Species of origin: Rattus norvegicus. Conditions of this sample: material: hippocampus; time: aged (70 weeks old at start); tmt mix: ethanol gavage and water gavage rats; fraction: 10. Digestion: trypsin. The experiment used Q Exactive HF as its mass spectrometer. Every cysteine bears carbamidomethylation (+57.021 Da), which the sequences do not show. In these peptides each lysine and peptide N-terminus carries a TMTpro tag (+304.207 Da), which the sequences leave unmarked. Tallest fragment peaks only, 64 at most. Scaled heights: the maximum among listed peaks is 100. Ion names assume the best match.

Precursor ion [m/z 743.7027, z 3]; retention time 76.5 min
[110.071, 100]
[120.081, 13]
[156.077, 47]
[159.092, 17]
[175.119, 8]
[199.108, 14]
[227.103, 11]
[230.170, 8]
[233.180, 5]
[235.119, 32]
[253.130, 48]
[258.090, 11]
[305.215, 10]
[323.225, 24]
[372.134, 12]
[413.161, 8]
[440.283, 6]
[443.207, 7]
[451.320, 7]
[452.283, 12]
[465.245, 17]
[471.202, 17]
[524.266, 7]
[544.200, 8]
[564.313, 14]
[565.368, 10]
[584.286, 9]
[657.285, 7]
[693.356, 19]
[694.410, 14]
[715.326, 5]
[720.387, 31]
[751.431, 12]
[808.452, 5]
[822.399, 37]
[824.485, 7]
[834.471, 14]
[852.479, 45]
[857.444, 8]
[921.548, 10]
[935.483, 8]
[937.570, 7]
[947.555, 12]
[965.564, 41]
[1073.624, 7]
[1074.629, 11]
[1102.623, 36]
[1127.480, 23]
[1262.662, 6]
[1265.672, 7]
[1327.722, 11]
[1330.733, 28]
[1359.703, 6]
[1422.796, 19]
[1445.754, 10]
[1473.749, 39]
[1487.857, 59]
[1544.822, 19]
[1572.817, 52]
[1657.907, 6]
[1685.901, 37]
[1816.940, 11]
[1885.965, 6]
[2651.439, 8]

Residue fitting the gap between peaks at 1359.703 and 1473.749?
The step is 114.046; asparagine (N) has residue mass 114.043 and matches it.

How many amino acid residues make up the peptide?
Residues: 16.

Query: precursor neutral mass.
Neutral mass: 2228.086 Da; formula: (m/z − 1.00728) × 3.

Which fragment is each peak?
y1 +H (156.08); y2 +P (253.13); y3 +C (413.16); y4 +M (544.20); y5 +L (657.29); y9 (1127.48); b1 +F (452.28); b2 +L (565.37); b3 +E (694.41); b4 +G (751.43); b5 +T (852.48); b6 +L (965.56); b7 +H (1102.62); b9 +PC (1359.70); b10 +N (1473.75); b11 +V (1572.82); b12 +L (1685.90); b13 +M (1816.94); y2-H2O (235.12); b5-H2O (834.47); b6-H2O (947.56); a5 (824.49); a6 (937.57); a7 (1074.63); a10 (1445.75); a11 (1544.82); a12 (1657.91); internal-PC (258.09); internal-PCN (372.13); internal-PCNV (471.20); internal-PCNVL (584.29); internal-PCNVLM (715.33); immonium H (110.07); immonium F (120.08); whole tag (305.22)

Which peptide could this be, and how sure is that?
FLEGTLHPCNVLMCPH (confidence 0.99)

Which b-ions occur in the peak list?
b1, b2, b3, b4, b5, b6, b7, b9, b10, b11, b12 and b13.

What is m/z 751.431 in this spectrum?
m/z 751.431 corresponds to b4, i.e. the first 4 residues (FLEG), charge 1+.

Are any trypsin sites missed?
None present.